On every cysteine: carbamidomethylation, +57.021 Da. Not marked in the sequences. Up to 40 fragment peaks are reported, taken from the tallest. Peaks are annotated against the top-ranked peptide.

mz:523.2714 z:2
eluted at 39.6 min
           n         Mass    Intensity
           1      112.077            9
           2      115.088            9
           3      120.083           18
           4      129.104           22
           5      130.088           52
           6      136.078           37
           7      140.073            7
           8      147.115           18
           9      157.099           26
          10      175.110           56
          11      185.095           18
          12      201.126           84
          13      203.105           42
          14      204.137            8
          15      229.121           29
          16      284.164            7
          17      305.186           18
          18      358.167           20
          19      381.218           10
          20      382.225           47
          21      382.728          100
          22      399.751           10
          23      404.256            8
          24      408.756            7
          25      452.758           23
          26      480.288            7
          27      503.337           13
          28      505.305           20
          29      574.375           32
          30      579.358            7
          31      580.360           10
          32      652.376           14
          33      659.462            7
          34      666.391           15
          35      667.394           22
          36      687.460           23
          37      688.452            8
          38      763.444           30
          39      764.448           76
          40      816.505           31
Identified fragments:
y1-NH3 130.09
a2 203.11
immonium Y 136.08
y1-H2O 129.10
y5 505.31
immonium F 120.08
y3 305.19
y1 147.12
y6 652.38
y2 204.14
y4 404.26
Suggested sequence: ETYFTVTGK (confidence 99%)
Theoretical neutral mass: 1044.5128 Da
Precursor error: +14.8 ppm
Observed mass: 1044.528 Da
Likely co-fragmented peptide: DIELASLRK, charge 2, m/z 522.81; its peaks: b2 229.12, b3 358.17, y4 503.34, y5 574.38, y6 687.46, y7 816.51

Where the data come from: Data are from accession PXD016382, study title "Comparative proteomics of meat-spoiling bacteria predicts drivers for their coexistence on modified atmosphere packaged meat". Conditions of this sample: material: bacterial cells; medium: meat simulation medium; time: exponential growth phase. Protein digestion was performed with trypsin. Acquisition: HCD on Q Exactive HF-X.